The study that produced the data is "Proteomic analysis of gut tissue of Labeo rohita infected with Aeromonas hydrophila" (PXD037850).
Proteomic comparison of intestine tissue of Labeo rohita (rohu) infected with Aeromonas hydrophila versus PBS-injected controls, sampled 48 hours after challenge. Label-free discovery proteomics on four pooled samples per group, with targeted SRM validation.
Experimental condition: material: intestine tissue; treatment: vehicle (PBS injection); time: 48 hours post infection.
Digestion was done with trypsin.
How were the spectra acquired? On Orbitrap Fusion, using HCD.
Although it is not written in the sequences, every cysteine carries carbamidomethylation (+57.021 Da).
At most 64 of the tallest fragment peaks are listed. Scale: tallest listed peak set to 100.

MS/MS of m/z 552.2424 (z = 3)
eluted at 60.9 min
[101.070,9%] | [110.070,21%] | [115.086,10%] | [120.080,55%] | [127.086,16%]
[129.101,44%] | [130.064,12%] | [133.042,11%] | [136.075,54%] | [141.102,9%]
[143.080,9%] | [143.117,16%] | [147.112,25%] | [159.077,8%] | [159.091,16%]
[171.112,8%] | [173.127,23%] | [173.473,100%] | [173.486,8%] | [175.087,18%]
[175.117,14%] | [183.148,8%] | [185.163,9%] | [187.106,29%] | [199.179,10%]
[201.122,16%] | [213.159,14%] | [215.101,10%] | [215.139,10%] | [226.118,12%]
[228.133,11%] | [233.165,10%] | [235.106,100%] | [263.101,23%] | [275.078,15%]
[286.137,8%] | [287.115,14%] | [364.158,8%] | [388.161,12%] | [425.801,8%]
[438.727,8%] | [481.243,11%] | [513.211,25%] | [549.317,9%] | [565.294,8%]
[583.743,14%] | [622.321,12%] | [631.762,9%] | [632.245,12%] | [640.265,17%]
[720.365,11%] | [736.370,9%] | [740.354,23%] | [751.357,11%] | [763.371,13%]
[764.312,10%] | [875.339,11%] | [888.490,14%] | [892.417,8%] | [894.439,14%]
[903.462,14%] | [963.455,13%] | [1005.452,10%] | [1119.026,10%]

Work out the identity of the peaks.
y2 +HM at 287.115 | y4 +PE at 513.211 | y6 +NH at 764.312 | y10++ at 640.265 | b2 +DF at 263.101 | b8 at 1005.452 | y7-NH3 at 875.339 | y10-NH3++ at 631.762 | b5-H2O at 632.245 | a2 at 235.106 | internal HPE at 364.158 | internal INC at 388.161 | imm(Q) at 101.070 | imm(H) at 110.070 | imm(F) at 120.080 | imm(C(cam)) at 133.042

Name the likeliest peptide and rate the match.
1. DFINCLQNHPEHM (very strong, 99%)

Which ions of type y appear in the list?
y2, y4, y6 and y10.

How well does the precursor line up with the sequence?
Calculated m/z 552.2415 implies an error of +1.6 ppm.

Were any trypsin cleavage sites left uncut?
Missed sites: 0.